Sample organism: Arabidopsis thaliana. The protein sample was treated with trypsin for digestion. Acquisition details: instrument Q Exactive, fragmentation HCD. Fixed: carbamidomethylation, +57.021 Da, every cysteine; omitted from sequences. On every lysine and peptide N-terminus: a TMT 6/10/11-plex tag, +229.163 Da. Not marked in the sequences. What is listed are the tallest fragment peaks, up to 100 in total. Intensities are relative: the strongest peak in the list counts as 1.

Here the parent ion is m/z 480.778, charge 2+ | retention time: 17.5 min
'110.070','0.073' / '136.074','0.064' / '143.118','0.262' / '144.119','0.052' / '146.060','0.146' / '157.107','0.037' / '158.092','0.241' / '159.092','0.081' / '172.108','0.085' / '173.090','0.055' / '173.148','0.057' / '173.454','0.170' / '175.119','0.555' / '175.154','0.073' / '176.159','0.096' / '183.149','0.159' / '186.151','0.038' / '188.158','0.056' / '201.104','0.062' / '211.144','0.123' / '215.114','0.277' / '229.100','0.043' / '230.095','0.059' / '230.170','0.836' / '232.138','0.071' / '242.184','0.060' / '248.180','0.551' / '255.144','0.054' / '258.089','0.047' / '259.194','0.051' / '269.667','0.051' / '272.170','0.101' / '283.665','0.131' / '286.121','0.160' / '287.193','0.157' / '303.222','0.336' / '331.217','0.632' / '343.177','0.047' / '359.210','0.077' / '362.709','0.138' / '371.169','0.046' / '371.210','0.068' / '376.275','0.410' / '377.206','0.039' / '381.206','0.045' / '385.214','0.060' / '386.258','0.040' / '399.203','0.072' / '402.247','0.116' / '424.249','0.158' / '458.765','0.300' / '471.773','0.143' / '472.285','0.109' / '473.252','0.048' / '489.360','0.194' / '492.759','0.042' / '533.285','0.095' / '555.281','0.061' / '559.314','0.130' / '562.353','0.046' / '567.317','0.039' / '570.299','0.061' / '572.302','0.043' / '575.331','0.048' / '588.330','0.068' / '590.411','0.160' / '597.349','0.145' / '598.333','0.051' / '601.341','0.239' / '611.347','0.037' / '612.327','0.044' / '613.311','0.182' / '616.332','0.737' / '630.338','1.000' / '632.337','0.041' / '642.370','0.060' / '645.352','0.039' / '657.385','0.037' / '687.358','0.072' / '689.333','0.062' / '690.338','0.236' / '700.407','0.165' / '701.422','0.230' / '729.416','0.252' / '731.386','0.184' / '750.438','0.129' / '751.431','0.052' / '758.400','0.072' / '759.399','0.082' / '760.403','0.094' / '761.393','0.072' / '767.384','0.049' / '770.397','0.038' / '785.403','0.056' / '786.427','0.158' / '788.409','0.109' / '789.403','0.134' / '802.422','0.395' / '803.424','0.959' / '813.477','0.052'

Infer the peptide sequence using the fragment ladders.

The precursor at m/z 480.778, charge 2+, has a neutral mass of 959.541 Da.

y ladder, starting at 19.018 for water plus a proton, read from the C-terminus:
y1 175.119: +156.101 = R
y2 232.138: +57.019 = G
y4 402.247: +170.109 = maybe A + V, or G + L/I; order not shown
y5 533.285: +131.038 = M
y6 630.338: +97.053 = P
Gap between the last y ion and the whole peptide (MH+): 330.21 = T with the terminal +229.16

b series from the N-terminal end, starting value H+ (1.007):
b1 331.217: +330.210 = T with the terminal +229.16
b3 559.314: +228.097 = maybe D + L/I, or E + V, or M + P, or N + N; order not shown
b4 616.332: +57.018 = G
b5 729.416: +113.084 = L/I
Delta mass, final b ion to full peptide (MH+ minus water): 213.12 = maybe G + R, or N + V; order not shown

The match is TPMGIGR (calculated mass 959.543 Da). Telling L from I takes more than these masses.

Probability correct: 0.99
Annotated peaks: 157.107 -> y_1-H2O | 158.092 -> y_1-NH3 | 175.119 -> y_1 | 215.114 -> y_2-NH3 | 230.170 -> cleaved tag | 232.138 -> y_2 | 286.121 -> internal-PMG | 303.222 -> a_1 | 331.217 -> b_1 | 385.214 -> y_4-NH3 | 399.203 -> internal-PMGI | 402.247 -> y_4 | 471.773 -> p-H2O^2 | 533.285 -> y_5 | 559.314 -> b_3 | 613.311 -> y_6-NH3 | 616.332 -> b_4 | 630.338 -> y_6 | 701.422 -> a_5 | 729.416 -> b_5